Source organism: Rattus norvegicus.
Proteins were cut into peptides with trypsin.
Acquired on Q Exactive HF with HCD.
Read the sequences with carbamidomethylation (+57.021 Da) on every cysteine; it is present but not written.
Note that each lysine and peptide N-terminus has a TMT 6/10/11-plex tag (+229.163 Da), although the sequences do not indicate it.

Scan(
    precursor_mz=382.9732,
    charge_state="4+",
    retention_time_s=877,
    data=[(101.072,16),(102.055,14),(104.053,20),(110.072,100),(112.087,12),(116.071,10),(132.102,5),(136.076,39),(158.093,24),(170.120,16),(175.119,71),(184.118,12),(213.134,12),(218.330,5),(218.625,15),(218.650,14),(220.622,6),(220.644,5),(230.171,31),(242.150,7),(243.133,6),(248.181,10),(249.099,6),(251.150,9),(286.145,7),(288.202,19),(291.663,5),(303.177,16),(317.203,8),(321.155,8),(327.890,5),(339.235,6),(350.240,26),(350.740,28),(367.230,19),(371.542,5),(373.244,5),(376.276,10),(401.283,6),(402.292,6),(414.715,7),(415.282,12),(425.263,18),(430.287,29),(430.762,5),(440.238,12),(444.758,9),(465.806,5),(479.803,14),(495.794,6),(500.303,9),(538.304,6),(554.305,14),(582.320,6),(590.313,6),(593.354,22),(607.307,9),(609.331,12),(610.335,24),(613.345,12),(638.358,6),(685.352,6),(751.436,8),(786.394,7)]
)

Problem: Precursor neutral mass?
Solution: 1527.864 Da, calculated as (m/z − 1.00728) × 4.

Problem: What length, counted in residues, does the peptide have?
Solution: 8 amino acid residues.

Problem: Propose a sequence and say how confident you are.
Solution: KLEEMHQR
Estimated probability: 98%

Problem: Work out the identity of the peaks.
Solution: 101.072: imm(Q); 102.055: imm(E); 104.053: imm(M); 110.072: imm(H); 112.087: imm(R-NH3); 158.093: y1-NH3; 175.119: y1; 220.622: y3(2+); 230.171: cleaved tag; 286.145: y4(2+); 303.177: y2; 415.282: b3(2+); 440.238: y3; 479.803: b4(2+)

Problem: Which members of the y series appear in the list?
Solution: y1, y2, y3 and y4.